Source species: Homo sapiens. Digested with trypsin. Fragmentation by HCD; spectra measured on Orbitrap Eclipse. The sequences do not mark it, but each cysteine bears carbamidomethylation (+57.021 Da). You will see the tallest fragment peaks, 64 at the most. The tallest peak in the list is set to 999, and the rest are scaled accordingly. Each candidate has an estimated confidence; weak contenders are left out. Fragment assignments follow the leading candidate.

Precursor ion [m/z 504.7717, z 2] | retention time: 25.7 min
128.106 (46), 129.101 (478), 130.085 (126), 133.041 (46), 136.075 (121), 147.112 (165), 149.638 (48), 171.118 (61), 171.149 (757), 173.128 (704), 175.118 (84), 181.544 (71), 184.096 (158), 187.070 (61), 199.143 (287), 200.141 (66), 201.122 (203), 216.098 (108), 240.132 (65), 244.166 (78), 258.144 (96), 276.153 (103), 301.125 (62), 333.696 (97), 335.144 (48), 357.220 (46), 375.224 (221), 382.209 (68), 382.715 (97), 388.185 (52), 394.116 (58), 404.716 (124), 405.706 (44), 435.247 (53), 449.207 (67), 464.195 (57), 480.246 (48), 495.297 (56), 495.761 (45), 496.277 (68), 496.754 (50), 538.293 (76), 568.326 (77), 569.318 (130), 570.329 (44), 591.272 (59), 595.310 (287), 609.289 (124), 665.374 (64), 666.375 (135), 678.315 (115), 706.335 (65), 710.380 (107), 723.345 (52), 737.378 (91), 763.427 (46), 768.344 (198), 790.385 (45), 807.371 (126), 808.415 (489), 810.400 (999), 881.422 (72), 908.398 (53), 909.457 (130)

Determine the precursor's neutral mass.
(m/z − 1.00728) × 2 = 1007.529 Da.

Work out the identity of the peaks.
147.112 is y1; 276.153 is y2; 480.246 is y4; 609.289 is y5; 737.378 is y6; 808.415 is y7; 404.716 is y7(2+); 201.122 is b2; 129.101 is y1-H2O; 130.085 is y1-NH3; 258.144 is y2-H2O; 591.272 is y5-H2O; 173.128 is a2; 244.166 is a3; 495.761 is precursor-H2O(2+)

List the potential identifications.
SIAKEGFEK (99%)

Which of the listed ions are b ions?
b2.

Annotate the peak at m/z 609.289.
Identity of m/z 609.289: y5 - the last 5 residues (EGFEK), charge 1+.